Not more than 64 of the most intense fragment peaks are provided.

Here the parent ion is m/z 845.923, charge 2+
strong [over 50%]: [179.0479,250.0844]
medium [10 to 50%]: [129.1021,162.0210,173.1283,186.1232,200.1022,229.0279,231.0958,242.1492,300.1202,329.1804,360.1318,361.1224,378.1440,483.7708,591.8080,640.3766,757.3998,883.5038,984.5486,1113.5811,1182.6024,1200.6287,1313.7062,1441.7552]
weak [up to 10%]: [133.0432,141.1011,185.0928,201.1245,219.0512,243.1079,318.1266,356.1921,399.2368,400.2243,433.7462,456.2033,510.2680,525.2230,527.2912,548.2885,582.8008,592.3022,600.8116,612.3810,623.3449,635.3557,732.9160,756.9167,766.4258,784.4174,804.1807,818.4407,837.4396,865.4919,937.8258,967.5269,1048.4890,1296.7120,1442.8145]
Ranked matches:
1) [Carbamidomethyl]-KVNQIGSVTESLQAC[Carbamidomethyl] - likely
2) [Carbamidomethyl]-KVNQIGSVTESIQAC[Carbamidomethyl] - long shot
3) K[Carbamidomethyl]VNQIGSVTESIQAC[Carbamidomethyl] - long shot
Identified fragments for the first candidate:
y1+	179.0479
y2+	250.0844
y3+	378.1440
b1+	186.1232
b3+	399.2368
b4+	527.2912
b5+	640.3766
b7+	784.4174
b8+	883.5038
b9+	984.5486
b10+	1113.5811
b11+	1200.6287
b11++	600.8116
b12+	1313.7062
b13+	1441.7552
b14++	756.9167
y3-H2O+	360.1318
y3-NH3+	361.1224
b4-NH3+	510.2680
b5-NH3+	623.3449
b7-H2O+	766.4258
b8-H2O+	865.4919
b8-NH3++	433.7462
b9-NH3+	967.5269
b9-H2O++	483.7708
b10-H2O++	548.2885
b11-H2O+	1182.6024
b11-H2O++	591.8080
b11-NH3++	592.3022
a5+	612.3810
int. VT-CO	173.1283
int. QA	200.1022
int. VT	201.1245
int. TE	231.0958
int. QI	242.1492
int. NQ	243.1079
int. TES-H2O	300.1202
int. TES	318.1266
int. SLQ	329.1804
int. NQI	356.1921
Imm-C(cam)	133.0432

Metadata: Sampled organism(s): Homo sapiens. Experimental condition: material: frontal cortex; clinical group: Alzheimer's disease. Digestion was done with Lys-N. Instrument: Orbitrap Eclipse (fragmentation by HCD).